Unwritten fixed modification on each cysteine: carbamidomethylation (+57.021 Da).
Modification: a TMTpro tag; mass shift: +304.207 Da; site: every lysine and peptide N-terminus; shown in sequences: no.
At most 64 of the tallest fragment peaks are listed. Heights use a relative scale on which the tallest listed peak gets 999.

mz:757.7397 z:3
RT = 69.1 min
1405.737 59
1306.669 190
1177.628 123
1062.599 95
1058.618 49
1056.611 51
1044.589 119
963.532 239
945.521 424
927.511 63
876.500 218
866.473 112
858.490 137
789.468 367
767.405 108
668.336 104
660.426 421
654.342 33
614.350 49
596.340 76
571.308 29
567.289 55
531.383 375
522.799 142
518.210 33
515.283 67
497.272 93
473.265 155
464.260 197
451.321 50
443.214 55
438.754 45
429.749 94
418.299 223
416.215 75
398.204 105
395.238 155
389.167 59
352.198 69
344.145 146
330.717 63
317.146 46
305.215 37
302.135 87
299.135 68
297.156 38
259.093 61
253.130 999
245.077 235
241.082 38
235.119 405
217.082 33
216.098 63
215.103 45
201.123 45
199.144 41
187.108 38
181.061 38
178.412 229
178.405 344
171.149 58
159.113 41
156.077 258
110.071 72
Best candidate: LIEESSVDEVVVTNTVPH, probability 0.99
Mods: only the fixed ones | Elemental formula: C93[13C]7H164N22[15N]2O35 | Mass error: +0.3 ppm | Share of listed intensity explained: 75% | Bond coverage: 16 of 17 | Species: Homo sapiens | Neutral mass: 2270.197 Da | Specificity: one end was not made by the enzyme | Order not fixed by the main ion series: N14-T15
Fragment assignments: 156.077 [y1], 253.130 [y2], 352.198 [y3], 567.289 [y5], 668.336 [y6], 767.405 [y7], 866.473 [y8], 418.299 [b1], 531.383 [b2], 660.426 [b3], 789.468 [b4], 876.500 [b5], 963.532 [b6], 1062.599 [b7], 1177.628 [b8], 1306.669 [b9], 1405.737 [b10], 235.119 [y2-H2O], 858.490 [b5-H2O], 945.521 [b6-H2O], 1044.589 [b7-H2O], 159.113 [internal SV-CO], 171.149 [internal VV-CO], 187.108 [internal SV], 199.144 [internal VV], 201.123 [internal VT], 215.103 [internal VD], 216.098 [internal TN], 217.082 [internal ES], 241.082 [internal EE-H2O], 245.077 [internal DE], 259.093 [internal EE], 299.135 [internal TNT-H2O], 302.135 [internal SVD], 317.146 [internal TNT], 344.145 [internal VDE], 389.167 [internal SSVD], 416.215 [internal VTNT], 443.214 [internal VDEV], 110.071 [imm(H)], 305.215 [tag ion]

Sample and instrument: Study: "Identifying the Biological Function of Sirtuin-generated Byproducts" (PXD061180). Species of origin: Homo sapiens. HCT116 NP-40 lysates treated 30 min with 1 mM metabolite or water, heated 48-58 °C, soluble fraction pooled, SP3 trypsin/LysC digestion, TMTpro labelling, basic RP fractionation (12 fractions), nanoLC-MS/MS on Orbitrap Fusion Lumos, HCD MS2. Conditions of this sample: strain: HCT116; material: cell lysate; extract: soluble fraction after 48-58 °C heat gradient; multiplexed treatments: water control, O-acetyl-ADP-ribose, ADP-ribose, nicotinamide, NAD, AMP (1 mM each). The protein sample was treated with trypsin for digestion. Instrument and fragmentation method: Orbitrap Fusion Lumos, HCD.